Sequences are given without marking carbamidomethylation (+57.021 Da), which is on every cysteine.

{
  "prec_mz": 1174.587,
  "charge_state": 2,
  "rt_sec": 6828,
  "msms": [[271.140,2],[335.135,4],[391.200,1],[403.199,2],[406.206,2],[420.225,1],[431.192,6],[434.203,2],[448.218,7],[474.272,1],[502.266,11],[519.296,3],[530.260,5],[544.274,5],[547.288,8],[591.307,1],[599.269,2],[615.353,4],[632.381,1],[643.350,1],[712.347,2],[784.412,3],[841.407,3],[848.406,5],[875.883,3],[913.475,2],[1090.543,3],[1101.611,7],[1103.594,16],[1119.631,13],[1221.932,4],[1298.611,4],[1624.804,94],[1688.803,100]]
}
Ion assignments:
mz,ion
1688.803,y_16+
1624.804,y_16-CH4SO+
547.288,b_5+
448.218,GNYL internal
530.260,b_5-NH3+
335.135,GNY internal
1090.543,y_10+
599.269,PVESGE internal
406.206,a_4+
271.140,b_3+
434.203,b_4+
391.200,y_3+
643.350,b_6-NH3+
Best candidate: VGNYLIPVESGEIEGAETVM[+15.9949]PK
Conf.: good, 90%
Modifications: oxidation on M20
Molecular formula: C103H166N24O36S
Theoretical neutral mass: 2347.1617 Da
Bonds covered: 6 of 21
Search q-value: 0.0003
Residues whose order the peaks leave open: V1-N3, P7-E12, I13-V19, M20-K22

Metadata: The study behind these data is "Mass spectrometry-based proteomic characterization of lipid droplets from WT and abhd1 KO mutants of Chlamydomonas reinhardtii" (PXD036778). Material from Chlamydomonas reinhardtii was analysed. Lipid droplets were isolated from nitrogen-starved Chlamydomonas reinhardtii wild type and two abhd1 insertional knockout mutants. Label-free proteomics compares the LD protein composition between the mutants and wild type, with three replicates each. Digestion of the proteins employed trypsin. Run on Q Exactive HF.